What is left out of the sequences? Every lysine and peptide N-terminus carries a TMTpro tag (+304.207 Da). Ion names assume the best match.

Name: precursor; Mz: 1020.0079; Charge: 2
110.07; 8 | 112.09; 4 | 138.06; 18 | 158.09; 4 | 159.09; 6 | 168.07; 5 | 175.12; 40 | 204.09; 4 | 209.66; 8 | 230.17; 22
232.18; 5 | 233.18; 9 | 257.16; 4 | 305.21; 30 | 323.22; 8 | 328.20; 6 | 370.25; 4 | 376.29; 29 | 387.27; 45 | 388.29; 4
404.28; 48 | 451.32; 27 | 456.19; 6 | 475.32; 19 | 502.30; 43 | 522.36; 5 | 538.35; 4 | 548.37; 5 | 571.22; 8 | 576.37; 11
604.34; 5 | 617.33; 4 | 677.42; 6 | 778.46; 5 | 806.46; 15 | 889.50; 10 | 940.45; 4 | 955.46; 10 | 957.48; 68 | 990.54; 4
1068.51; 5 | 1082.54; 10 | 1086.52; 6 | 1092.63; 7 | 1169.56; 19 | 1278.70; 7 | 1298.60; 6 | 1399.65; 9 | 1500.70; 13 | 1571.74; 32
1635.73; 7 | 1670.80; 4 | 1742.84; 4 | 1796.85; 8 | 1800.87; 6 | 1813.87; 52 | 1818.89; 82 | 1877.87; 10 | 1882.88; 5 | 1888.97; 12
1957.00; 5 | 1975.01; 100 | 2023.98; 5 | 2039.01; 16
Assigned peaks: y1 = 175.12, y3 = 387.27, y4 = 502.30, y5 = 617.33, y8 = 957.48, y9 = 1086.52, y14 = 1635.73, b1 = 404.28, b2 = 475.32, b3 = 576.37, b4 = 677.42, b5 = 806.46, b7 = 1082.54, y1-NH3 = 158.09, y2-NH3 = 257.16, y3-NH3 = 370.25, y8-NH3 = 940.45, y9-H2O = 1068.51, y10-CH4SO = 1169.56, y11-CH4SO = 1298.60, y12-CH4SO = 1399.65, y13-CH4SO = 1500.70, y14-CH4SO = 1571.74, b6-CH4SO = 889.50, a1 = 376.29, a3 = 548.37, a5 = 778.46, precursor = 2039.01, int. PGWD = 456.19, int. PGWDD = 571.22, imm(R-NH3) = 112.09, imm(W) = 159.09, intact tag = 305.21
Suggested sequence: VATTEM(ox)EPGWDDLVR (confidence 99%)
PTMs: oxidation on M6
Elemental formula: C82[13C]7H140N20[15N]2O30S
Calculated mass: 2038.0002 Da
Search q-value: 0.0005
Taxon: Homo sapiens
Measured neutral mass: 2038.001 Da
Order taken from the database: P8-W10, L13-V14

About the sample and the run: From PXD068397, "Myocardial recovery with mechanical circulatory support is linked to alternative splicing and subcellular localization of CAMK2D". This sample is of Homo sapiens origin. Proteins were digested with trypsin. Which instrument? Q Exactive HF-X. Where isotope peaks gave a fragment's charge, it was converted to its singly charged m/z.